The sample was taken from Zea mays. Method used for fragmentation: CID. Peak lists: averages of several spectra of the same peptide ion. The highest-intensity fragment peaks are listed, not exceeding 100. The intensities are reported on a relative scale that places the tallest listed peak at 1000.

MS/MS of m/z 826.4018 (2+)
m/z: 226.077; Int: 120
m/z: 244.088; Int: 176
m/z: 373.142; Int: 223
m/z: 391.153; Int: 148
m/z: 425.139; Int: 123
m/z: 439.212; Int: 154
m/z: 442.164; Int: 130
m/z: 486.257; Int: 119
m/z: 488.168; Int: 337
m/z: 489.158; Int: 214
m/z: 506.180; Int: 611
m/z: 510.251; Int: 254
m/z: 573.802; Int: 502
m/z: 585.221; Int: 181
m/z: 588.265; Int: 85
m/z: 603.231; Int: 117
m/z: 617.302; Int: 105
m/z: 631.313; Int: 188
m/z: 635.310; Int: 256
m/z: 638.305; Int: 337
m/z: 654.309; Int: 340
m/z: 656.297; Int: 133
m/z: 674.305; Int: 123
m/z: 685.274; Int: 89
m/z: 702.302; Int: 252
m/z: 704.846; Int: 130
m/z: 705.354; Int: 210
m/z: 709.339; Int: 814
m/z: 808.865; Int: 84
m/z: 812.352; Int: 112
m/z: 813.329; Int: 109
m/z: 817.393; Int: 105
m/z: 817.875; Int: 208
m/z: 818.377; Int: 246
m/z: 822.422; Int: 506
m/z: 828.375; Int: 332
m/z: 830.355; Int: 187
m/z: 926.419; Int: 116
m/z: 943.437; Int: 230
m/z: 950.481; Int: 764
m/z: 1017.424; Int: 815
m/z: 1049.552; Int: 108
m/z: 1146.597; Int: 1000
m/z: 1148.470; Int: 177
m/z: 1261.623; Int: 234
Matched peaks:
y3	439.21
y4	510.25
y5	638.31
y6	709.34
y7	822.42
y8	950.48
y9	1049.55
y10	1146.60
y10++	573.80
y11	1261.62
y11++	631.31
y12++	704.85
b2	244.09
b3	391.15
b4	506.18
b5	603.23
b6	702.30
b7	830.36
b8	943.44
b2-H2O	226.08
b3-H2O	373.14
b4-H2O	488.17
b4-NH3	489.16
b5-H2O	585.22
b6-NH3	685.27
b7-H2O	812.35
b7-NH3	813.33
b8-NH3	926.42
a6	674.31
parent-NH3++	817.88
y12++ isotope	705.35
parent-NH3++ isotope	818.38
Proposed sequence: ENFDPVQIAQAYEK - 99%
Share of listed intensity explained: 76%
Bond coverage: 10 of 13
Stretches of unproven order: E1-N2, Y12-K14